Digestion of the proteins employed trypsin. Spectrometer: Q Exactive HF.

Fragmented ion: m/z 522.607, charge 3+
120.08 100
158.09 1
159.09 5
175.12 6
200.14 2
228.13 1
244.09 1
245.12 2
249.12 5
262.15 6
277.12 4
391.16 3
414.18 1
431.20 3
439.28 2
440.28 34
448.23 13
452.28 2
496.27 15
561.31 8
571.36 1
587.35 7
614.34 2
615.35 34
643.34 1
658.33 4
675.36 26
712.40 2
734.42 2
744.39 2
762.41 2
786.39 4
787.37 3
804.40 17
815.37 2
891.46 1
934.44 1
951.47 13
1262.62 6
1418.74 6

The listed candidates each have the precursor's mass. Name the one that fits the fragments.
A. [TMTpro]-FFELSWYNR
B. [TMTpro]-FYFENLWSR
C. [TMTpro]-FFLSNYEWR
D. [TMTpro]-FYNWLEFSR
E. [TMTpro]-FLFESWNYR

B, which is [TMTpro]-FYFENLWSR.

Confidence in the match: secure, 99%
Annotation:
y1: 175.12
y2: 262.15
y3: 448.23
y4: 561.31
y5: 675.36
y6: 804.40
y7: 951.47
b1: 452.28
b2: 615.35
b3: 762.41
b4: 891.46
y1-NH3: 158.09
y2-NH3: 245.12
y3-NH3: 431.20
y5-NH3: 658.33
y6-H2O: 786.39
y6-NH3: 787.37
y7-NH3: 934.44
a2: 587.35
a3: 734.42
int NL-CO: 200.14
int NL: 228.13
int EN: 244.09
int FE-CO: 249.12
int FE: 277.12
int FEN: 391.16
imm. F: 120.08
imm. W: 159.09